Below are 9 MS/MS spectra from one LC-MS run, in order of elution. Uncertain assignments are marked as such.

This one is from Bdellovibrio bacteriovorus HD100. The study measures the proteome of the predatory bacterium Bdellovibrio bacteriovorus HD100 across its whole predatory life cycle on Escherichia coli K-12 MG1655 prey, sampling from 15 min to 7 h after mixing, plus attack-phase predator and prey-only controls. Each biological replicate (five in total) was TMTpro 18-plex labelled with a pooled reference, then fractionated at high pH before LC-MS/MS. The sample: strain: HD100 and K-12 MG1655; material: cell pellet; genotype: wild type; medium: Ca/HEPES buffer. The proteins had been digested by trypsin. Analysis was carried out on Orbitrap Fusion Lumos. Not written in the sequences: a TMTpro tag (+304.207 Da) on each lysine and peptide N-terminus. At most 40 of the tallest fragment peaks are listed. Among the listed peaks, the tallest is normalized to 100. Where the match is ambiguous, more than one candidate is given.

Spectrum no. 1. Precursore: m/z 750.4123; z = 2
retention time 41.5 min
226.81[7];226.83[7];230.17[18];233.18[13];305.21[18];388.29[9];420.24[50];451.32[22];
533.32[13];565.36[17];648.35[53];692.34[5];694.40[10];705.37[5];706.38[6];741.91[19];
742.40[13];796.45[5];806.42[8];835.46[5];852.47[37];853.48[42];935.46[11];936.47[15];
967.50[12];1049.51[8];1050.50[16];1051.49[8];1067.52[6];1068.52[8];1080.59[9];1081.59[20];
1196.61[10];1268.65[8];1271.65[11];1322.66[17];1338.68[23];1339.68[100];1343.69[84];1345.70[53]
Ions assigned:
305.21,intact tag
420.24,b(1)
451.32,y(1)
533.32,b(2)
565.36,y(2)
648.35,b(3)
694.40,y(3)
705.37,b(4)
806.42,b(5)
852.47,y(5)
935.46,b(6)
967.50,y(6)
1049.51,b(7)
1080.59,y(7)
Leading candidate: DLDGTENK
Assignment confidence: 60%
Alternative assignments: DIDGTENK (35%)
Mass alone cannot separate the I and L versions.
Neutral mass: 1498.810 Da

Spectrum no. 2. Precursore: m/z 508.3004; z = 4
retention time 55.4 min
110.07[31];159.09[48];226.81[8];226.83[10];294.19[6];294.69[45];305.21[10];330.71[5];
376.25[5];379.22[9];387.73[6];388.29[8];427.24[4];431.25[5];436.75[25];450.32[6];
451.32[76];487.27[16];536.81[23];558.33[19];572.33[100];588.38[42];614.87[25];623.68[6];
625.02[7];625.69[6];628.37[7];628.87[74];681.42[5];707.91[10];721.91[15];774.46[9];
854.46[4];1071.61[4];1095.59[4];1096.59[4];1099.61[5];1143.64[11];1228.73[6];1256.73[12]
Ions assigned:
110.07,Imm-H
159.09,Imm-W
294.69,y(2)^2
305.21,intact tag
330.71,b(3)^2
376.25,b(1)
379.22,y(3)-NH3^2
387.73,y(3)^2
436.75,b(5)^2
451.32,y(1)
487.27,b(6)^2
536.81,b(7)^2
572.33,b(8)^2
588.38,y(2)
628.87,b(9)^2
721.91,b(10)^2
774.46,y(3)
1143.64,b(8)
1228.73,a(9)
1256.73,b(9)
Leading candidate: AQRPDTVALWHK
Assignment confidence: 99%
Modifications: only the fixed ones
Monoisotopic mass: 2029.1718 Da
Matched intensity: 79%
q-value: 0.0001
Protein match: 2-methylcitrate dehydratase (Bd2500, Q6MKA6)
Neutral mass: 2029.172 Da

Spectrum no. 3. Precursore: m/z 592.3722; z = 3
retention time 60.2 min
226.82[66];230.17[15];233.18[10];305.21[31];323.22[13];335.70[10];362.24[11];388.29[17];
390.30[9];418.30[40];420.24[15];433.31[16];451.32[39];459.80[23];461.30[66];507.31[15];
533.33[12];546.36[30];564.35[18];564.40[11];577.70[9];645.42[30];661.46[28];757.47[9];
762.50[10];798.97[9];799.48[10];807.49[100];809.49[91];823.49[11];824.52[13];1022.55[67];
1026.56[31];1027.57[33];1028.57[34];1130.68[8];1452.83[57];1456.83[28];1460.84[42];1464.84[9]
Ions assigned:
305.21,intact tag
390.30,a(1)
418.30,b(1)
433.31,y(1)-H2O
451.32,y(1)
459.80,y(5)^2
507.31,b(6)^2
546.36,b(2)
564.40,y(2)
645.42,b(3)
661.46,y(3)
762.50,y(4)
1130.68,y(7)
Leading candidate: IQVPDRTPLK
Assignment confidence: 99%
Modifications: only the fixed ones
Monoisotopic mass: 1774.0962 Da
Matched intensity: 26%
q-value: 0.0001
Protein match: Membrane-bound lytic murein transglycosylase D (mltD, Q6MNV5)
Neutral mass: 1774.095 Da

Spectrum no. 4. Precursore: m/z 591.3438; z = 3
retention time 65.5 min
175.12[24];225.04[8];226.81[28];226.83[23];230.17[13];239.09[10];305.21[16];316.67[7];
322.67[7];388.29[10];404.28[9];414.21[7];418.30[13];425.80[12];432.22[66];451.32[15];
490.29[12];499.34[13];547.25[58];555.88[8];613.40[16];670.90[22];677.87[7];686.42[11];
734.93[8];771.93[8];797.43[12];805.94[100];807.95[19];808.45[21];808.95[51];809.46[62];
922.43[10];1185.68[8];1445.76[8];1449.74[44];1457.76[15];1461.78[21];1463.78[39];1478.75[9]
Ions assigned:
175.12,y(1)
305.21,intact tag
414.21,y(3)-H2O
418.30,b(1)
425.80,b(2)^2
432.22,y(3)
499.34,b(3)^2
547.25,y(4)
555.88,b(4)^2
613.40,b(5)^2
670.90,b(6)^2
677.87,y(8)^2
734.93,b(7)^2
922.43,y(7)
Leading candidate: LKFLDDQER
Assignment confidence: 99%
Modifications: only the fixed ones
Monoisotopic mass: 1771.0125 Da
Matched intensity: 33%
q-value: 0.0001
Protein match: Nitrogen fixation specific regulatory protein NifA (nifA, Q6MRD2)
Neutral mass: 1771.010 Da

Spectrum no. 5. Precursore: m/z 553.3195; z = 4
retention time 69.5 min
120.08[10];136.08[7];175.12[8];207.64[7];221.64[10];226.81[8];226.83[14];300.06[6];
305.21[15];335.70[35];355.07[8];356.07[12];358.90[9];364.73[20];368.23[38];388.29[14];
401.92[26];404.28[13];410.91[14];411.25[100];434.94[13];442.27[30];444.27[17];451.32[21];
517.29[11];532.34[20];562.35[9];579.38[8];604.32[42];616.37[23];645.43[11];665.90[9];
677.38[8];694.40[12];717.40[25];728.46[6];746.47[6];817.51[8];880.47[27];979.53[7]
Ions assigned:
136.08,Imm-Y
175.12,y(1)
221.64,b(1)^2
305.21,intact tag
335.70,b(3)^2
368.23,b(4)^3
411.25,b(5)^3
442.27,b(1)
444.27,b(6)^3
517.29,y(4)
562.35,internal KE
604.32,y(5)
616.37,b(5)^2
665.90,b(6)^2
677.38,internal DKE
717.40,y(6)
880.47,y(7)
979.53,y(8)
Leading candidate: HLDKEVYLSGWVR
Assignment confidence: 99%
Modifications: only the fixed ones
Monoisotopic mass: 2209.2505 Da
Matched intensity: 61%
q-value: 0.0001
Protein match: Asparagine--tRNA ligase (asnS, Q6MP15)
Neutral mass: 2209.249 Da
Looks chimeric with: VQLTAFDQK, 3+, precursor 553.33. Ions: y(1) 451.32, b(2) 532.34, y(2) 579.38, b(3) 645.43, y(3) 694.40, b(4) 746.47, b(5) 817.51

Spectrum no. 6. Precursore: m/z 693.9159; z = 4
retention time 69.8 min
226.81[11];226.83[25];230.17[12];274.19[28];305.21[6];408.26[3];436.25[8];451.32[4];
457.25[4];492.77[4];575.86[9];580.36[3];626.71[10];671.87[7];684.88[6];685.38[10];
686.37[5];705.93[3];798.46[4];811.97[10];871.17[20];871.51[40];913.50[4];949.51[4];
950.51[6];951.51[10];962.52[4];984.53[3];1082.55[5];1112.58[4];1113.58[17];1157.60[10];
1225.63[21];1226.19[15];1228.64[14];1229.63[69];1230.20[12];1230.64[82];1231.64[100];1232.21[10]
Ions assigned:
305.21,intact tag
451.32,y(1)
575.86,b(5)^2
580.36,y(2)
626.71,b(11)^3
705.93,b(7)^2
811.97,y(11)^2
Leading candidate: GLKQDIFVRPDTTLEK
Assignment confidence: 90%
Modifications: only the fixed ones
Monoisotopic mass: 2771.6367 Da
Matched intensity: 7%
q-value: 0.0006
Protein match: Acetyl-CoA acyltransferase (Bd2070, Q6MLE2)
Neutral mass: 2771.634 Da

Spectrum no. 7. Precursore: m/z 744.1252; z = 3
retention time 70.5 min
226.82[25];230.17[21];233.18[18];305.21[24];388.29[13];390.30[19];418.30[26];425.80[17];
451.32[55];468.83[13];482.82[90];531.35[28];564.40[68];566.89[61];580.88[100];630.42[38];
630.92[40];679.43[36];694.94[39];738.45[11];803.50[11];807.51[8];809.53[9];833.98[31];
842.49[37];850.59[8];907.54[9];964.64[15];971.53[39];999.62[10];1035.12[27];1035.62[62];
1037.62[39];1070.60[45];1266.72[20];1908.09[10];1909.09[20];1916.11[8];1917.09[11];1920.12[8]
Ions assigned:
305.21,intact tag
390.30,a(1)
418.30,b(1)
425.80,b(2)^2
451.32,y(1)
482.82,b(3)^2
531.35,b(4)^2
564.40,y(2)
580.88,b(5)^2
630.42,b(6)^2
630.92,b(6)^2 isotope
679.43,y(3)
694.94,b(7)^2
738.45,p-NH3^3
833.98,b(9)^2
842.49,y(4)
850.59,b(2)
964.64,b(3)
971.53,y(5)
1070.60,y(6)
1266.72,y(8)
Leading candidate: IKNPVVEYDLK
Assignment confidence: 99%
Modifications: only the fixed ones
Monoisotopic mass: 2229.3554 Da
Matched intensity: 67%
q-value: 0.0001
Protein match: Uncharacterized protein (Bd0498, Q6MQH0)
Neutral mass: 2229.354 Da

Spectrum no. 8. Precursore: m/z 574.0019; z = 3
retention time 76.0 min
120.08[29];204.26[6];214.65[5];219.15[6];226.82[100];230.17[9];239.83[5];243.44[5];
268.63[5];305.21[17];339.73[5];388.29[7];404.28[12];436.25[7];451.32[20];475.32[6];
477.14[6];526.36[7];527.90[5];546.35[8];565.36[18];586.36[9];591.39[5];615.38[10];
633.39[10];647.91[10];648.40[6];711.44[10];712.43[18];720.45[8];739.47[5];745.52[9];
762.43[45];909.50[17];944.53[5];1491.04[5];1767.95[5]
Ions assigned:
120.08,Imm-F
305.21,intact tag
404.28,b(1)
451.32,y(1)
475.32,b(2)
546.35,b(3)
565.36,y(2)
615.38,b(4)-H2O
633.39,b(4)
712.43,y(3)
762.43,b(5)
909.50,b(6)
Leading candidate: VAASEFVFNK
Assignment confidence: 99%
Modifications: only the fixed ones
Monoisotopic mass: 1718.9853 Da
Matched intensity: 45%
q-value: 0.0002
Protein match: Putative transferase (Bd3156, Q6MIJ9)
Neutral mass: 1718.984 Da

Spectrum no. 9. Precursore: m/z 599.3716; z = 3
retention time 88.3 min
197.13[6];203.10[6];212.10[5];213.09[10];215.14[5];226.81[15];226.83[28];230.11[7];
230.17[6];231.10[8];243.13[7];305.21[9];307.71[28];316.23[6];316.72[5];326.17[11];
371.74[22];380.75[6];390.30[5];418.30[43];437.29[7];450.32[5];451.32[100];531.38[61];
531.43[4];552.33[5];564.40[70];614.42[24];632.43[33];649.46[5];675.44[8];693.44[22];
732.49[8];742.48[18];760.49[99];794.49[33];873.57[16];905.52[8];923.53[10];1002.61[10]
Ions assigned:
197.13,internal LT-H2O
203.10,internal ET-CO
212.10,internal TQ-H2O
213.09,internal ET-H2O
215.14,internal LT
230.11,internal TQ
231.10,internal ET
243.13,internal LE
305.21,intact tag
390.30,a(1)
418.30,b(1)
451.32,y(1)
531.38,b(2)
564.40,y(2)
614.42,b(3)-H2O
632.43,b(3)
675.44,y(3)-H2O
693.44,y(3)
732.49,a(4)
742.48,b(4)-H2O
760.49,b(4)
794.49,y(4)
873.57,b(5)
905.52,y(5)-H2O
923.53,y(5)
1002.61,b(6)
Leading candidate: LLTQLETELK
Assignment confidence: 99%
Modifications: only the fixed ones
Monoisotopic mass: 1795.0952 Da
Matched intensity: 81%
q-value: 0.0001
Protein match: Isopentenyl-diphosphate delta-isomerase (fni, Q6MMK2)
Neutral mass: 1795.093 Da